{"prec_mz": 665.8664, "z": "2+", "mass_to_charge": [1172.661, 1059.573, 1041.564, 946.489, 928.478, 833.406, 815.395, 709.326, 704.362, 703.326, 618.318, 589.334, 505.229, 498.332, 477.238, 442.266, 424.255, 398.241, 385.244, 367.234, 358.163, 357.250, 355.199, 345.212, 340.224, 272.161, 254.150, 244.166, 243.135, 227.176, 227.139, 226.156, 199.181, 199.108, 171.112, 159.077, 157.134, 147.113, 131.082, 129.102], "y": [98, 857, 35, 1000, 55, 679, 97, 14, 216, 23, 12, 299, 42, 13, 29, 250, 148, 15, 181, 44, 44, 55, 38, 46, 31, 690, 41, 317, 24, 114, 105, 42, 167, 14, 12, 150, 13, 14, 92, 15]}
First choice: SAILLEDFPTPK [99%]
Monoisotopic mass: 1329.7180 Da
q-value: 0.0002
Organism: Trichoplusia ni
Order not fixed by the main ion series: S1-A2
Peaks accounted for: {"946.489": "y8", "1059.573": "y9", "272.161": "b3", "833.406": "y7", "244.166": "y2", "589.334": "y5", "442.266": "y4", "704.362": "y6", "385.244": "b4", "199.181": "int IL-CO", "159.077": "b2", "424.255": "y4-H2O", "227.176": "int IL", "227.139": "y2-NH3", "1172.661": "y10", "815.395": "y7-H2O", "131.082": "a2", "928.478": "y8-H2O", "357.250": "a4", "345.212": "y3", "358.163": "int LED", "367.234": "b4-H2O", "226.156": "y2-H2O", "505.229": "int LEDF", "254.150": "b3-H2O", "1041.564": "y9-H2O", "243.135": "int LE", "129.102": "y1-H2O", "147.113": "y1", "199.108": "int PT", "498.332": "b5", "171.112": "int PT-CO"}

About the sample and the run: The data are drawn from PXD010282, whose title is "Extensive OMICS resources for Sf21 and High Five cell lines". Species in the dataset: Spodoptera frugiperda and Trichoplusia ni. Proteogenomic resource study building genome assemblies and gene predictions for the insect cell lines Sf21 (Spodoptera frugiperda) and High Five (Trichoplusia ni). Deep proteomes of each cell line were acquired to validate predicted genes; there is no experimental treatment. Recorded for this sample: strain: High Five; material: cells; extract: tryptic peptides, high pH reversed-phase prefractionated; method: MaxQuant Andromeda peak list, HCD FTMS. Proteolysis was carried out with trypsin. Peaks come from MaxQuant's processed lists, in which most multiply charged fragments are given as 1+.